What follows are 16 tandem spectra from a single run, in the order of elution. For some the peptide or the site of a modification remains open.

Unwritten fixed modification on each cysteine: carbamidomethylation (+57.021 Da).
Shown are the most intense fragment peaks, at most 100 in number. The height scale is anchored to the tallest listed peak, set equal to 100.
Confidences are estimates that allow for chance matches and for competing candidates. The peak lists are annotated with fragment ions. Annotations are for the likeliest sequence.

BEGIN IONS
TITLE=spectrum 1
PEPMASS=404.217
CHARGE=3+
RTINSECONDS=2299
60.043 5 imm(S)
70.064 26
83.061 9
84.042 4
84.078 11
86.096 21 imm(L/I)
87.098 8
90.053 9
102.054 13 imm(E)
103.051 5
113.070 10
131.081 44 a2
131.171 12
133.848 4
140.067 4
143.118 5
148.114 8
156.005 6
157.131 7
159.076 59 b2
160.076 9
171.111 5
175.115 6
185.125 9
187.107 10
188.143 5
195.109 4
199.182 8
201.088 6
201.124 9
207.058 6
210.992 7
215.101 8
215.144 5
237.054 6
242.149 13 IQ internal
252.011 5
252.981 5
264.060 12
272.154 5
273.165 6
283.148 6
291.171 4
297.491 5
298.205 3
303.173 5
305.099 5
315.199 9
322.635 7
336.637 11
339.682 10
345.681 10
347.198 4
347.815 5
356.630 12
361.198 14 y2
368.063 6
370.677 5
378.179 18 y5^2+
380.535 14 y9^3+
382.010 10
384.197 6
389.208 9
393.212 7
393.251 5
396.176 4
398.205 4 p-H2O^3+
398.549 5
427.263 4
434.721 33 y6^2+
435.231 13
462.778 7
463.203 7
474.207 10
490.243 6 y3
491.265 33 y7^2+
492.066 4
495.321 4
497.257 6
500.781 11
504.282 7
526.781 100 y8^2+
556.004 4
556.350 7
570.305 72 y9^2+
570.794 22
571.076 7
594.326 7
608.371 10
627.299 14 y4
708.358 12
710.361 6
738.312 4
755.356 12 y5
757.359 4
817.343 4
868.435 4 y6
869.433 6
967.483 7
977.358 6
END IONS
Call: ASALIQHEWR
Posterior probability: 99%
Lower-ranked matches: none in contention
Intensity explained: 44%
Cleavages seen: 8 of 9
Source protein: Mitochondrial outer membrane protein porin of 36 kDa (L484_021090, W9R9M3)
Residues whose order the peaks leave open: W9-R10

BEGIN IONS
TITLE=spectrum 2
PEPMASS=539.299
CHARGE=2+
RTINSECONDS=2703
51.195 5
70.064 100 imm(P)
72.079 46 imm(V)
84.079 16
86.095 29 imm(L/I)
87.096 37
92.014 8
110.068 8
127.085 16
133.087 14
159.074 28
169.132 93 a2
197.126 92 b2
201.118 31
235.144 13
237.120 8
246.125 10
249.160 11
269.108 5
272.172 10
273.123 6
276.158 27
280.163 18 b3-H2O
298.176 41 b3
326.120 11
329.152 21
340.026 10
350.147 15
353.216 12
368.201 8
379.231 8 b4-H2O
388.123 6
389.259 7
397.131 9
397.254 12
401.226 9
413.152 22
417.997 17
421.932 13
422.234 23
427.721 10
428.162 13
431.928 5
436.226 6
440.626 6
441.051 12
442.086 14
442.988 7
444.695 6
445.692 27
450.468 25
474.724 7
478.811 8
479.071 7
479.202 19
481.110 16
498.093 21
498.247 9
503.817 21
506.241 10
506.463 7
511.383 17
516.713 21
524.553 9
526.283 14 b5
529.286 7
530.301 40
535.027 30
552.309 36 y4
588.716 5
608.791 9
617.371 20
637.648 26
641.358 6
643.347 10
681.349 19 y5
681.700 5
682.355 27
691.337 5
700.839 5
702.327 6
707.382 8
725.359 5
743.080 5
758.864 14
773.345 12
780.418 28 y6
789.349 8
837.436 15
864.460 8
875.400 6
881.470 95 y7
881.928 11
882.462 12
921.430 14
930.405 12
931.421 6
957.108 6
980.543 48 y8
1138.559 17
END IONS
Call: PVTVEYITR
Posterior probability: 99%
Lower-ranked matches: none in contention
Intensity explained: 37%
Cleavages seen: 5 of 8
Source protein: Proteasome subunit alpha type (L484_026660, W9SKJ6)
Residues whose order the peaks leave open: Y6-R9

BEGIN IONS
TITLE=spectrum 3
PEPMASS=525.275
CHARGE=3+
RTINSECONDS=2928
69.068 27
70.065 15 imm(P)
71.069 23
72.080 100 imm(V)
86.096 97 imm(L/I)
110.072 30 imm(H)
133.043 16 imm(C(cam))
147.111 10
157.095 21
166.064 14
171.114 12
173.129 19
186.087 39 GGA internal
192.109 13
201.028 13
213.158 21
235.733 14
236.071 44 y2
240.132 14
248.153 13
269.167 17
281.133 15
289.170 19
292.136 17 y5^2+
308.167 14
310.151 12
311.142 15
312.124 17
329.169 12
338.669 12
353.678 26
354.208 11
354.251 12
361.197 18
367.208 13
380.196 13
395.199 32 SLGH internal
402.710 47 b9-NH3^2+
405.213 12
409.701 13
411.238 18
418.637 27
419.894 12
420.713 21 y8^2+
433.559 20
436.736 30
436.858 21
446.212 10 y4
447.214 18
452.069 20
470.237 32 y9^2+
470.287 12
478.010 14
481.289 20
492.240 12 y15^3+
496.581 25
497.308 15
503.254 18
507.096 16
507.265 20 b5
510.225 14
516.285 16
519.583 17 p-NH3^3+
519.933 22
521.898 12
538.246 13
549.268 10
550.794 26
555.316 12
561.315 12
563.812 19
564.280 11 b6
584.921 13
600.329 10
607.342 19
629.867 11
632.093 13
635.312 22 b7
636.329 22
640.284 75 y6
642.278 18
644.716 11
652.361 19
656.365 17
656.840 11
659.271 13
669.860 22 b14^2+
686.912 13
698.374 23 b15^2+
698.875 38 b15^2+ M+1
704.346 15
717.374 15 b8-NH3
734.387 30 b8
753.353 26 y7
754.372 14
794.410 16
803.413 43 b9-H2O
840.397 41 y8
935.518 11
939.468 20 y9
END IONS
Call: VNVHGGAVSLGHPLGC
Posterior probability: 90%
Lower-ranked matches: none in contention
Intensity explained: 44%
Cleavages seen: 11 of 15
Residues whose order the peaks leave open: N2-G5, P13-L14

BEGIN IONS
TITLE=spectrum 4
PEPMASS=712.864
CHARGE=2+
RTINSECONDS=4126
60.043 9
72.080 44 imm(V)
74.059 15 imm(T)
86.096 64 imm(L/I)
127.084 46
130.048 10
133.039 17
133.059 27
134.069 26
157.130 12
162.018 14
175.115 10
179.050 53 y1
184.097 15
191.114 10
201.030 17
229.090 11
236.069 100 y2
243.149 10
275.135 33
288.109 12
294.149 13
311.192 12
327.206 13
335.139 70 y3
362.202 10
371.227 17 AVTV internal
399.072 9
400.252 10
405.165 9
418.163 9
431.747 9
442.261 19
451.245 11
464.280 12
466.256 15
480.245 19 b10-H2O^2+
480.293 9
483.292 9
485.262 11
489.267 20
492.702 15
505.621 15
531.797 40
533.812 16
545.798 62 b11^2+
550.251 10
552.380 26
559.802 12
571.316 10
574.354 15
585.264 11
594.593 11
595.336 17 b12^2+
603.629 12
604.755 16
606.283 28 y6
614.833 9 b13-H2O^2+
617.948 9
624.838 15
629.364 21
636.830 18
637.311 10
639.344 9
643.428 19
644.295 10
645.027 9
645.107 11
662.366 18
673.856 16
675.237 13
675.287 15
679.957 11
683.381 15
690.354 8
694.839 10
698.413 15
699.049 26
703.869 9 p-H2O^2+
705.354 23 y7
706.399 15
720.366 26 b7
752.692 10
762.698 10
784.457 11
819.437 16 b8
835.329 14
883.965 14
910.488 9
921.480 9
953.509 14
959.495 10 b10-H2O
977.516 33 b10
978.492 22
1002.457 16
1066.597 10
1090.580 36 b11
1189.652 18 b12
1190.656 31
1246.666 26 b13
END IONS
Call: HPDAVTVVTGIVGC
Posterior probability: 60%
Lower-ranked matches: none in contention

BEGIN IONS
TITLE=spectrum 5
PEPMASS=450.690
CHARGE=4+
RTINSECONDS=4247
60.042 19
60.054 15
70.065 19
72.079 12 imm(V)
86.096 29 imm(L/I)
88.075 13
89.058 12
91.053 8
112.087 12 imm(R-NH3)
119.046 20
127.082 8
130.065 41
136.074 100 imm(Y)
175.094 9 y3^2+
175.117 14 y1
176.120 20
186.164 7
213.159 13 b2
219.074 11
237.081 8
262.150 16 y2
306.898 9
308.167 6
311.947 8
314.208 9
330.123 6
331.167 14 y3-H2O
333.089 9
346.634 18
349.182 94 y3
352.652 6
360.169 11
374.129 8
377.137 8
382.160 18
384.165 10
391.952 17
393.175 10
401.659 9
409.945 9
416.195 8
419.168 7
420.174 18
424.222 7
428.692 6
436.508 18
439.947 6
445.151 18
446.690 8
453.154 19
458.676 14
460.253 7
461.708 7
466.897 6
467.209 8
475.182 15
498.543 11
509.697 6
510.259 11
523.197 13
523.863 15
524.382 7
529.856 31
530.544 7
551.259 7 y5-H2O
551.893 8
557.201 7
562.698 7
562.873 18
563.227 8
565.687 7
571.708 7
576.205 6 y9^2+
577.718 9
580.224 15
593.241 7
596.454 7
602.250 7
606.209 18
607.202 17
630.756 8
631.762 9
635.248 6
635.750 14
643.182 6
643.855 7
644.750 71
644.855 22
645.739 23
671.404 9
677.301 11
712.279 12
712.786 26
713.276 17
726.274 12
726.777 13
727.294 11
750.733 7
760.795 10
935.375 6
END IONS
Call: LVSWYDNEWGYSSR plus a potassium ion in place of a proton (+37.956 Da), site not determined
Posterior probability: 35%
Lower-ranked matches: none in contention

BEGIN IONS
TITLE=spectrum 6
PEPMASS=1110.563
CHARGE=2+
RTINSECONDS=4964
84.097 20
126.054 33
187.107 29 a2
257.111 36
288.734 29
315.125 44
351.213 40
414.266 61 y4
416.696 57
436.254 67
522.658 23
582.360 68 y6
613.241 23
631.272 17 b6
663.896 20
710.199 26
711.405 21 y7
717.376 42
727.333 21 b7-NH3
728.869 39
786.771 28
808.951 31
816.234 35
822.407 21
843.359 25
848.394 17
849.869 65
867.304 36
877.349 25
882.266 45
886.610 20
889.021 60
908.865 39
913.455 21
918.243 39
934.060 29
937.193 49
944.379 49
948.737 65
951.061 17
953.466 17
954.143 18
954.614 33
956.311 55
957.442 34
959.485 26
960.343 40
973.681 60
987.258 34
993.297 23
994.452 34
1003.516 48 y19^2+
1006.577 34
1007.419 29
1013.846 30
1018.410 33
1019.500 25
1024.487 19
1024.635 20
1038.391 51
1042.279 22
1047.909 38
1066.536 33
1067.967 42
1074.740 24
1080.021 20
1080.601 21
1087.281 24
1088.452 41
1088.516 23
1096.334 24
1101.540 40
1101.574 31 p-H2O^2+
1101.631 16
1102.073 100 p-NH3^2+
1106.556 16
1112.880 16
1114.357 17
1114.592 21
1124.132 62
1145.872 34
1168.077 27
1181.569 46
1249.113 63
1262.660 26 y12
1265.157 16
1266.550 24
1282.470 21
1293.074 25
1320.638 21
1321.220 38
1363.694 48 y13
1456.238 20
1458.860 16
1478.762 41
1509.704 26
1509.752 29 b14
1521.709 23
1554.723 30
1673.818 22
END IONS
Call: VDTNSNLLTTITVDEPAPGLK + a sodium ion in place of a proton (+21.982 Da) (site open)
Posterior probability: 40%
Lower-ranked matches: none in contention

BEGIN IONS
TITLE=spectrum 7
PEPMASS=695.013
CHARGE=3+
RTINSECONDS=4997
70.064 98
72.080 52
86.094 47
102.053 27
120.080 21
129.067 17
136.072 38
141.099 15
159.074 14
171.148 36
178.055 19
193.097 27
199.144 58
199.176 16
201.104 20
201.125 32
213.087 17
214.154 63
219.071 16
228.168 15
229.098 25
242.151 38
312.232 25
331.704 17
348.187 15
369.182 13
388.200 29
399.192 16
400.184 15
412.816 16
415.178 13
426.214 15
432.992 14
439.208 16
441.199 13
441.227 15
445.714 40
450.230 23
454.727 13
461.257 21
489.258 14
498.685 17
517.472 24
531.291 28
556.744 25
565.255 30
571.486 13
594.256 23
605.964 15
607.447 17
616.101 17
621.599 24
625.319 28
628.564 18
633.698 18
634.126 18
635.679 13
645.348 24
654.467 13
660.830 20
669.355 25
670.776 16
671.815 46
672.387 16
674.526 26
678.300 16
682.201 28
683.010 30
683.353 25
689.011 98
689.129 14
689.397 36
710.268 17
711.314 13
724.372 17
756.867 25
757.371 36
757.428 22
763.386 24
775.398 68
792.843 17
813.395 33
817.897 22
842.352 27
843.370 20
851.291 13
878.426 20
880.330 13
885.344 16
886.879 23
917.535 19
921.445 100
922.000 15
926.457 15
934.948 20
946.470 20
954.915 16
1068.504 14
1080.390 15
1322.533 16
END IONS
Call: no reliable match

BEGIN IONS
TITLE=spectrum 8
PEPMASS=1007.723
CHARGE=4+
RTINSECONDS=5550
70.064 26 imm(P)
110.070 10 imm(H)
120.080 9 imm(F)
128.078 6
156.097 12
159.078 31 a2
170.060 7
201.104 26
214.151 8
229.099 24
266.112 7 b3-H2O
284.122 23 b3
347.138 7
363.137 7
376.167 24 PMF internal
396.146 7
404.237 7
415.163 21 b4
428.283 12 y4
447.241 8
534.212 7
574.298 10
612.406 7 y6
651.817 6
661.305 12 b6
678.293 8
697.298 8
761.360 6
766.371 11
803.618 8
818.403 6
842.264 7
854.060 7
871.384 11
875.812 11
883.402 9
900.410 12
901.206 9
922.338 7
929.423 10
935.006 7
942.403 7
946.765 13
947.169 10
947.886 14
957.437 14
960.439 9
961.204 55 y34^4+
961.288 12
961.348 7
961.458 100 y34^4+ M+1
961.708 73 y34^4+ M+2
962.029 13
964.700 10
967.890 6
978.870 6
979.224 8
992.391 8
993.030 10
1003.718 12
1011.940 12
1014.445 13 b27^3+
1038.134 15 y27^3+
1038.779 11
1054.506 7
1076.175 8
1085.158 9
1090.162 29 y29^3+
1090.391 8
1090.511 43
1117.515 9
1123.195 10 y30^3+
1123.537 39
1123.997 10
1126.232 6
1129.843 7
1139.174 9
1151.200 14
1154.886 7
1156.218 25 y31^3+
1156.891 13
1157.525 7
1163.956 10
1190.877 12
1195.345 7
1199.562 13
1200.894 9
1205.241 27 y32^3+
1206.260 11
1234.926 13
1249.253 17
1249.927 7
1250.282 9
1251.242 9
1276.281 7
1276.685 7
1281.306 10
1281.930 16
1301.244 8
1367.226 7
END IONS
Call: DAPMFVVGVNEHEYKPELDIVSNASCTTNCLAPLAK plus a potassium ion in place of a proton (+37.956 Da), site not determined
Posterior probability: 40%
Lower-ranked matches: none in contention

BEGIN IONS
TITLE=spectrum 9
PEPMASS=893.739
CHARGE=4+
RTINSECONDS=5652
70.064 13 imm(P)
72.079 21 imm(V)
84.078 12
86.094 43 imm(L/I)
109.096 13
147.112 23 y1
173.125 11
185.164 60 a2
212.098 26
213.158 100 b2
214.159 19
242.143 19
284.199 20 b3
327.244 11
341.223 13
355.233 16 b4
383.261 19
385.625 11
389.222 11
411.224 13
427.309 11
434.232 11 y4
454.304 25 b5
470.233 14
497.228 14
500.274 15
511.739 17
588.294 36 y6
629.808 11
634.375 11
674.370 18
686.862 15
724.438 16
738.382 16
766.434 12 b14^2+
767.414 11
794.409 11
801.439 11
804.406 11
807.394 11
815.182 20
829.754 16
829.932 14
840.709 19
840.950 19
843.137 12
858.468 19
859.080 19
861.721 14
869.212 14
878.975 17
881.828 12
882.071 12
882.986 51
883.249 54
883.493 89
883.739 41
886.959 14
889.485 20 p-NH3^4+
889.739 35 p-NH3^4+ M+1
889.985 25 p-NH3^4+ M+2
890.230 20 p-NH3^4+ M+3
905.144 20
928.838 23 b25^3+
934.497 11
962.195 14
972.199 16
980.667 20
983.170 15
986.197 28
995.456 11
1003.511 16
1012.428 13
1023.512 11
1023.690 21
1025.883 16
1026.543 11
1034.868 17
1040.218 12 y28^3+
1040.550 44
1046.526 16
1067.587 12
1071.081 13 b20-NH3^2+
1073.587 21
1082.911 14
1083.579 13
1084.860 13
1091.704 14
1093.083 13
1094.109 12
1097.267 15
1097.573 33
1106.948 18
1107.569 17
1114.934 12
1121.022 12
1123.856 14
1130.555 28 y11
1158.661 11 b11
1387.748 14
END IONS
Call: VLAAVYKALNDHHVLLEGTLLK(+43.01)PNMVTPGSEAK
Posterior probability: 30%
Lower-ranked matches: none in contention

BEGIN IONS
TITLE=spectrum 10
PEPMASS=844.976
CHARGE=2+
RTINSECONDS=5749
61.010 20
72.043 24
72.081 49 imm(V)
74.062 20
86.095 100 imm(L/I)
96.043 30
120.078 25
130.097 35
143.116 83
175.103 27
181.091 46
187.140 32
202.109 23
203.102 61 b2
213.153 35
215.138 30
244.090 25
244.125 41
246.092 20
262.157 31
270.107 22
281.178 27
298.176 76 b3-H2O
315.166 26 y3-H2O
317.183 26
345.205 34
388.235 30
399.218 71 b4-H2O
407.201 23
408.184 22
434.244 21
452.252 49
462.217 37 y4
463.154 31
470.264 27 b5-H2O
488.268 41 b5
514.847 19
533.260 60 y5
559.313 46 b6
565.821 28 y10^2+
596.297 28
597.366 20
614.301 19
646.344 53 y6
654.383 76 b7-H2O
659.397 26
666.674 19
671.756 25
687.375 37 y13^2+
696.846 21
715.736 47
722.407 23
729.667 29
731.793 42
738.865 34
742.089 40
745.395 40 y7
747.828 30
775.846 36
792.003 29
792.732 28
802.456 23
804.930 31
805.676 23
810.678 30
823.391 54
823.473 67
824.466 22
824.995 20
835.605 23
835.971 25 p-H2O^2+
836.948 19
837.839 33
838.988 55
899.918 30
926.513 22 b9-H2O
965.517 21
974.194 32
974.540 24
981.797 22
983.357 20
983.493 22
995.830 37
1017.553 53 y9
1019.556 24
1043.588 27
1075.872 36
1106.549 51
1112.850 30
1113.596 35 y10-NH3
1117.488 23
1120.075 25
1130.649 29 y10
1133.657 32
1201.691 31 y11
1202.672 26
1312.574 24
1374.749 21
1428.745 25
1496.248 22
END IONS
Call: TTLTAAITK(+43.01)VLAEEGK
Posterior probability: 90%
Lower-ranked matches: none in contention
Intensity explained: 31%
Cleavages seen: 9 of 15
Source protein: Elongation factor Tu (L484_025018, W9QVI5)
Residues whose order the peaks leave open: T4-A5, T8-K9, E13-K16

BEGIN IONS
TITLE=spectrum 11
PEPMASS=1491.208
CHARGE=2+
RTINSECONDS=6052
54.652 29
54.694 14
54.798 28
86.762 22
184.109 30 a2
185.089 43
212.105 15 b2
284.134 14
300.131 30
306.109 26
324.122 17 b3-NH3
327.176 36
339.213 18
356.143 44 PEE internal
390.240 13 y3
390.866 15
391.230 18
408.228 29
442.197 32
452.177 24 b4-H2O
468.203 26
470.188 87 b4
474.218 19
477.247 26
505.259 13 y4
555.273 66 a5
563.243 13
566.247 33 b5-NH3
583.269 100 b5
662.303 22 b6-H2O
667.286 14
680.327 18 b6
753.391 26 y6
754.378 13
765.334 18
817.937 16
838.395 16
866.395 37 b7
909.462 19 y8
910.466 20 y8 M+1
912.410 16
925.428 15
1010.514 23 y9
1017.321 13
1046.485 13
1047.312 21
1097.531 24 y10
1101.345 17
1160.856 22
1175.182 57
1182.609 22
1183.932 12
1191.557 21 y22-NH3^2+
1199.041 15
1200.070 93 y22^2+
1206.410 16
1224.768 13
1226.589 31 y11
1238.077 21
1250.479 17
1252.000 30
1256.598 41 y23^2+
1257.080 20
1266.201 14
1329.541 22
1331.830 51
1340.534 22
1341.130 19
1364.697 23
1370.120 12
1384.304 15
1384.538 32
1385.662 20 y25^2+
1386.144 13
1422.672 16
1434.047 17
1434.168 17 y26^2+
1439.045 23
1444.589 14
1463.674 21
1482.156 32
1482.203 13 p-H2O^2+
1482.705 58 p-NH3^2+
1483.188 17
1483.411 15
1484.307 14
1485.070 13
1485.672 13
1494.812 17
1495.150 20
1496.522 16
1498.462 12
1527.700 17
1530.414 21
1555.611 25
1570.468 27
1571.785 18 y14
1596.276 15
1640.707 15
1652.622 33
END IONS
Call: NPEEIPWGETGAD(+14.02)FVVESTGVFTDKDK
Posterior probability: 55%
Lower-ranked matches: NPEEIPWGE(+14.02)TGADFVVESTGVFTDKDK (30%)
Positional isomers that this scan does not fully resolve.
Source protein: Glyceraldehyde-3-phosphate dehydrogenase (L484_006727, W9RTC6)

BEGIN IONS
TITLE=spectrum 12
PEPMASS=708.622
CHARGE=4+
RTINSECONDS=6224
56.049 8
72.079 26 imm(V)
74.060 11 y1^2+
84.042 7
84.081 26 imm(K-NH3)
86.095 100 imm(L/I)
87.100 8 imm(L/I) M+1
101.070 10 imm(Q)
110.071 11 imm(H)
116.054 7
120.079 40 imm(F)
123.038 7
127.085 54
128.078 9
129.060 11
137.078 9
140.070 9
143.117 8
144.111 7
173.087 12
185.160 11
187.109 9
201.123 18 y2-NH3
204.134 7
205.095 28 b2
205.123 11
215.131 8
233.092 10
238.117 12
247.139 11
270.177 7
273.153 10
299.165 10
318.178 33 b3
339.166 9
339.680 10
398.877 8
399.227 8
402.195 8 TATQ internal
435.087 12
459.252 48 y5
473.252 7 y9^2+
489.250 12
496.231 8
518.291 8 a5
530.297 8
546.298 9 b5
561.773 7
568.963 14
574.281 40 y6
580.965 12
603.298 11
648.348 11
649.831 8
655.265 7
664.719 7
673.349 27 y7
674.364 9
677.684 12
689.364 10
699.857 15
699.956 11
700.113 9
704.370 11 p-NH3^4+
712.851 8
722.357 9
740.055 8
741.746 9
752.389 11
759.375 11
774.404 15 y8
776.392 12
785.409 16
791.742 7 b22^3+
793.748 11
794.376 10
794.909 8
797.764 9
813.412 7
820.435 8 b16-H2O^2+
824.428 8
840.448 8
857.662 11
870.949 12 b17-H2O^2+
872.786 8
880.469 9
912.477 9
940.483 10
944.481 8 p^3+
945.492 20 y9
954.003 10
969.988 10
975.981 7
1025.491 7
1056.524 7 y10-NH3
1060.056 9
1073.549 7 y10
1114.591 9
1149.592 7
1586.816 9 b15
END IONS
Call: FGIVEGLMTTVHSITATQK(+43.01)TVDGPSAK
Posterior probability: 40%
Lower-ranked matches: none in contention

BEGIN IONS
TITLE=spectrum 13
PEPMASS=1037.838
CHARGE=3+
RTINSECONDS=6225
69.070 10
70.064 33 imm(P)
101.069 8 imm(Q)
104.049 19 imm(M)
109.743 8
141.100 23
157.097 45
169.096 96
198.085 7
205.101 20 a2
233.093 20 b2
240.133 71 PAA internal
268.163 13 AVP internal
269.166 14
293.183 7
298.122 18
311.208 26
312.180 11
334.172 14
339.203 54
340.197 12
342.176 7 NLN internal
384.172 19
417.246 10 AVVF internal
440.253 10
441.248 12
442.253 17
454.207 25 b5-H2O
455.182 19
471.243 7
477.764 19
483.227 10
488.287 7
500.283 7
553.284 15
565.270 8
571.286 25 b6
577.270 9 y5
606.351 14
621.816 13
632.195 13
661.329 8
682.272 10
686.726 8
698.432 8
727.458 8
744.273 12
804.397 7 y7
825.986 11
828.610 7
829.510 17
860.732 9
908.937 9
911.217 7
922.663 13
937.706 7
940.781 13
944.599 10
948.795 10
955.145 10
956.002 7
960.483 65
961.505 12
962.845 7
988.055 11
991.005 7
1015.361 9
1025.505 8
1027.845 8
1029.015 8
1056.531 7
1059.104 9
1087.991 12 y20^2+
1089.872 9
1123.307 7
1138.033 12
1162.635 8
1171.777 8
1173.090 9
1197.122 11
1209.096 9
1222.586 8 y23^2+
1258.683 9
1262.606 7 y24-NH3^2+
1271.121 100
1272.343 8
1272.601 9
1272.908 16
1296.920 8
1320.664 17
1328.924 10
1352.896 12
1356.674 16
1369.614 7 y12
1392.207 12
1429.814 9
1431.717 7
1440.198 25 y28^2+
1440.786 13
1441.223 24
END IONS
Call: TMPAAVPAVVFLSGGQSEEEATLNLNAMNK + a sodium ion in place of a proton (+21.982 Da) (site open)
Posterior probability: 40%
Lower-ranked matches: none in contention

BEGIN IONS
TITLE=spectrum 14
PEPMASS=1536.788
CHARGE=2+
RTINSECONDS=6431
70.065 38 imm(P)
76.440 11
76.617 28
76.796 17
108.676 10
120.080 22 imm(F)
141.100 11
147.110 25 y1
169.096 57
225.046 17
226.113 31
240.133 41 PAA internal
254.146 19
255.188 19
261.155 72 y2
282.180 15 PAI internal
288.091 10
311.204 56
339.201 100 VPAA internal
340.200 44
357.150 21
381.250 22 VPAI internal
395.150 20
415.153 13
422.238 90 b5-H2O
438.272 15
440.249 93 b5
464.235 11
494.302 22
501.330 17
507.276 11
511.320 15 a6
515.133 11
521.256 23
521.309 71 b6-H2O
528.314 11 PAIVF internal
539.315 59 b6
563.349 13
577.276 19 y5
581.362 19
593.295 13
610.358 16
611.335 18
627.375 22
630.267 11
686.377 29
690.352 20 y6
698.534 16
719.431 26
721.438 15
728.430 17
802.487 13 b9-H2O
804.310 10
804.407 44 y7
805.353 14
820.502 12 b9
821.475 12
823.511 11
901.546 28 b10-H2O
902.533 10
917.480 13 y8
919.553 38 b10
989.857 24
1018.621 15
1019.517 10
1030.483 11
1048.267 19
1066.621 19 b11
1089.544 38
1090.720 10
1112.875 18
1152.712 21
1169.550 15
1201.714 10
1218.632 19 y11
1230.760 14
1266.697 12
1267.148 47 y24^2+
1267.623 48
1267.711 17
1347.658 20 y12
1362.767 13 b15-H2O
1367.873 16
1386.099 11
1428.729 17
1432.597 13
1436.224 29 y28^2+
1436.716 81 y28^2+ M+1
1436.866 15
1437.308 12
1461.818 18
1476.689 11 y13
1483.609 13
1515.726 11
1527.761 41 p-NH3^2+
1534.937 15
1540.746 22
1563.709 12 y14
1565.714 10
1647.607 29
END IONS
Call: TVPAAVPAIVFLSGGQSEEEATLNLNAMNK isolated at M+1
Posterior probability: 60%
Lower-ranked matches: TVPAAVPAIVFLSGGQ(+0.98)SEEEATLNLNAMNK (25%)
The 1 Da shift has two readings: isotope or deamidation.
Source protein: Fructose-bisphosphate aldolase (L484_013807, W9R450)

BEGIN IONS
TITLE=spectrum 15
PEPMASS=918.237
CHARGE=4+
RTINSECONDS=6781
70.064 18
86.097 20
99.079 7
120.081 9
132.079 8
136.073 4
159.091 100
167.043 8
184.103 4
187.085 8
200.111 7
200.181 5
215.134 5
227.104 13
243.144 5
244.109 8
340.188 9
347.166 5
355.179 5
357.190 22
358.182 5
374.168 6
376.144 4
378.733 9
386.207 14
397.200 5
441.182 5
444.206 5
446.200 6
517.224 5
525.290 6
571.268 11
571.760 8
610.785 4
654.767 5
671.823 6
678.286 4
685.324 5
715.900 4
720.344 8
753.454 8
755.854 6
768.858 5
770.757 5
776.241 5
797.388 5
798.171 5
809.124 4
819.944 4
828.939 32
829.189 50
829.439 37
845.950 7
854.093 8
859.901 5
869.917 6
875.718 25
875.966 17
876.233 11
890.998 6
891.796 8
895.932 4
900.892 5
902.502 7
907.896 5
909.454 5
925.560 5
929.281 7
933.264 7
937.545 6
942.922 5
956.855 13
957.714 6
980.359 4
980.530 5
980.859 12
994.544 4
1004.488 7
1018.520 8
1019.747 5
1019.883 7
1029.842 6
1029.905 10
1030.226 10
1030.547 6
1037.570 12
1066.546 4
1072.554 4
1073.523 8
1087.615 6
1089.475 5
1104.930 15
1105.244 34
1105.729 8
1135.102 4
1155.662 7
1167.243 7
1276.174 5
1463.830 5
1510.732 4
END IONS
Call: unassigned

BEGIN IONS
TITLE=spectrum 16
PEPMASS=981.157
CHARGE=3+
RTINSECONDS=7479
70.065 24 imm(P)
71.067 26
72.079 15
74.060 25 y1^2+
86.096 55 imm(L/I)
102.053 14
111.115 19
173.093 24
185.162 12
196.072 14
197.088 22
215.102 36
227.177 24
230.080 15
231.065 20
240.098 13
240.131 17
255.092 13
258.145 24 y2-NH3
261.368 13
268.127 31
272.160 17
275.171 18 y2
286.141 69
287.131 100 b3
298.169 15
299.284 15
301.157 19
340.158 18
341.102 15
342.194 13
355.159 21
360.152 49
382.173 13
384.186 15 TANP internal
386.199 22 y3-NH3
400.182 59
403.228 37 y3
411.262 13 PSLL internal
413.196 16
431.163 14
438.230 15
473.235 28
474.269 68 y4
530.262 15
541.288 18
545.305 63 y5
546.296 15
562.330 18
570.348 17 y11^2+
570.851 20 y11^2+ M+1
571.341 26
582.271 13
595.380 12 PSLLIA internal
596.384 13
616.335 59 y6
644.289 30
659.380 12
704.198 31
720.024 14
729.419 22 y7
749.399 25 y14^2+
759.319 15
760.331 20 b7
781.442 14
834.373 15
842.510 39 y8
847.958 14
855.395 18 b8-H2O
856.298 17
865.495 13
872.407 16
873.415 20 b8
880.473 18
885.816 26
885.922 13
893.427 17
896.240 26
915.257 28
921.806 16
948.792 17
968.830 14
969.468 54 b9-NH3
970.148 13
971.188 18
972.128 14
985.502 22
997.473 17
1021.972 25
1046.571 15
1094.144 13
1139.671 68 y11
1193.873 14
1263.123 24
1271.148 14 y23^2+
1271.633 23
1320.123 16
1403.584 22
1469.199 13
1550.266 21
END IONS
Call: (+43.01)-ATANPFDLLLDDDNEDPSLLIAAAQQK
Posterior probability: 60%
Lower-ranked matches: none in contention

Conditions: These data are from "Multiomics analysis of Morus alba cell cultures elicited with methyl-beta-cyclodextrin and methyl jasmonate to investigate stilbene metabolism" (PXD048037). Organism of origin: Morus alba. Sample conditions: material: suspension culture cells; extract: total protein, phenol extraction, tryptic digest. The proteins were cleaved with trypsin. Instrument = 6550 iFunnel Q-TOF LC/MS; fragmentation = CID.